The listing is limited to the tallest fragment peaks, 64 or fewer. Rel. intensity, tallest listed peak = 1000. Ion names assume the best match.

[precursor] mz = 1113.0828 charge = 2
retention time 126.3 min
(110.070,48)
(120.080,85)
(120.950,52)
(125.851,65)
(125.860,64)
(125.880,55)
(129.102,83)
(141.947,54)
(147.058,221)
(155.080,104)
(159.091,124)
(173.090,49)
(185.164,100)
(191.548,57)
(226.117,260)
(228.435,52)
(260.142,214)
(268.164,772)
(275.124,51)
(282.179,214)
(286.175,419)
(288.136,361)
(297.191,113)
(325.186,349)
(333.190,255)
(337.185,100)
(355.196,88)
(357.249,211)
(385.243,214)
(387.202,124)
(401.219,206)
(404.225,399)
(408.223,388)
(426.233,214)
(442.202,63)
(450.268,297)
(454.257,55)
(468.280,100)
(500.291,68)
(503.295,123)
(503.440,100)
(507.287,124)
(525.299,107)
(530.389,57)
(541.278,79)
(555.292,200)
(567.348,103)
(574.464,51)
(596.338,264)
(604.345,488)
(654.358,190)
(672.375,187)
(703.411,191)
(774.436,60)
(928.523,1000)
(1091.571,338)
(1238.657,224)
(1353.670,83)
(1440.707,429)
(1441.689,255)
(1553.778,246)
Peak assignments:
mz,ion
404.225,y3
774.436,y7
500.291,y10 2+
173.090,b2
286.175,b3
385.243,b4
387.202,y3-NH3
155.080,b2-H2O
268.164,b3-H2O
357.249,a4
226.117,internal-PGA
325.186,internal-PGAV
426.233,internal-PGAVT
525.299,internal-PGAVTV
120.080,imm. F
159.091,imm. W
Proposed sequence: ATLVCLISDFYPGAVTVAWKA - tentative, 50%
Neutral mass: 2224.151 Da

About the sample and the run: Species listed for the study: Mycobacterium tuberculosis and Homo sapiens. Sample conditions: extract: FASP tryptic digest. The peptides come from proteins digested with trypsin. Which instrument and fragmentation? Q Exactive and HCD.